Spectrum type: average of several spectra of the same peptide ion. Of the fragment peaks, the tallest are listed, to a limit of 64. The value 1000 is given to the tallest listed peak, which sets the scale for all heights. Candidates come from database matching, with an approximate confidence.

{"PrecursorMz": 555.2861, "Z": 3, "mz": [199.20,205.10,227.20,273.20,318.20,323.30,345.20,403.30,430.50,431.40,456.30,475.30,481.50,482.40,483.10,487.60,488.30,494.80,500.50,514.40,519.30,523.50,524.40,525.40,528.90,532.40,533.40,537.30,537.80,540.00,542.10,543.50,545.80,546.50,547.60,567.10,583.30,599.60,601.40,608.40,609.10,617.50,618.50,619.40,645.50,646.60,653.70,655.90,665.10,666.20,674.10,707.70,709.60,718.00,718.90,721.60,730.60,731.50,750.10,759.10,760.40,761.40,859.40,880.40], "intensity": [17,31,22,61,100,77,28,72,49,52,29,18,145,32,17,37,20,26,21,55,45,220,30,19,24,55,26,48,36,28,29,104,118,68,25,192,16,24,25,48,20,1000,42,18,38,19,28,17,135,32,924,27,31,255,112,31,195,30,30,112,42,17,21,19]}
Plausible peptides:
- FGILTSGEVDYHVAR | confident
Modifications: none
Calculated mass: 1662.8366 Da
From protein: General negative regulator of transcription subunit 1 (not1, P87112)
Location: 1485-1499
Species: Schizosaccharomyces pombe
Residues whose order the peaks leave open: Y11-H12, V13-R15
Peak annotations:
mz,ion
345.20,y3
645.50,y5
760.40,y6
859.40,y7
430.50,y7²⁺
494.80,y8²⁺
523.50,y9²⁺
567.10,y10²⁺
617.50,y11²⁺
674.10,y12²⁺
730.60,y13²⁺
759.10,y14²⁺
205.10,b2
318.20,b3
431.40,b4
532.40,b5
665.10,y12-H2O²⁺
481.50,y13-H2O³⁺
601.40,b6-H2O
533.40,b5 iso1
646.60,y5 iso1
761.40,y6 iso1

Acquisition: Sample origin: Schizosaccharomyces pombe. For these spectra the fragmentation method was CID. MS2 resolution: low (0.5 m/z tolerance).